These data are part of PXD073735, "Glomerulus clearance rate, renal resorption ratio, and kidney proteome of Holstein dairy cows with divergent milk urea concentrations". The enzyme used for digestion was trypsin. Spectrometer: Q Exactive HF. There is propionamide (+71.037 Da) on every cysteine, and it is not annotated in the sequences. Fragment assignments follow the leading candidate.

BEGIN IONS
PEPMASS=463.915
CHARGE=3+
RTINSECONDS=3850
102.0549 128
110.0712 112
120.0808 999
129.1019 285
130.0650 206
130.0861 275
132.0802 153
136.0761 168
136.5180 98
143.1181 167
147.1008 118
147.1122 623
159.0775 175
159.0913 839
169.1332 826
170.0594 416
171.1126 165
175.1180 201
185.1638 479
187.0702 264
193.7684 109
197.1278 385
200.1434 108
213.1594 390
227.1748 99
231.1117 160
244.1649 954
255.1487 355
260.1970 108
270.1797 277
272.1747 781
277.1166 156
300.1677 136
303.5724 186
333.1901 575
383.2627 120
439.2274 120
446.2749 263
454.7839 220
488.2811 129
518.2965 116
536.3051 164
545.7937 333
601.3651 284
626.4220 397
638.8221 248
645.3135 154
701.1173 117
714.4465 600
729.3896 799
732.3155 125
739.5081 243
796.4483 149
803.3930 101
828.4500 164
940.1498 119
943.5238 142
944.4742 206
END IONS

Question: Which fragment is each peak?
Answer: 147.1122 -> y1, 333.1901 -> y2, 446.2749 -> y3, 796.4483 -> y6, 943.5238 -> y7, 545.7937 -> y8++, 638.8221 -> y10++, 171.1126 -> b2, 944.4742 -> b8, 129.1019 -> y1-H2O, 130.0861 -> y1-NH3, 143.1181 -> a2, 102.0549 -> E immonium, 110.0712 -> H immonium, 120.0808 -> F immonium, 159.0913 -> W immonium

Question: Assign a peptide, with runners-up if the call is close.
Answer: IGEFFNHVIWK [firm]

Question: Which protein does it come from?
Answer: Phosphatidylinositol-3-phosphatase SAC1 (SACM1L, A6QL88), residues 81 to 91.

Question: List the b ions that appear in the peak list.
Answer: b2 and b8.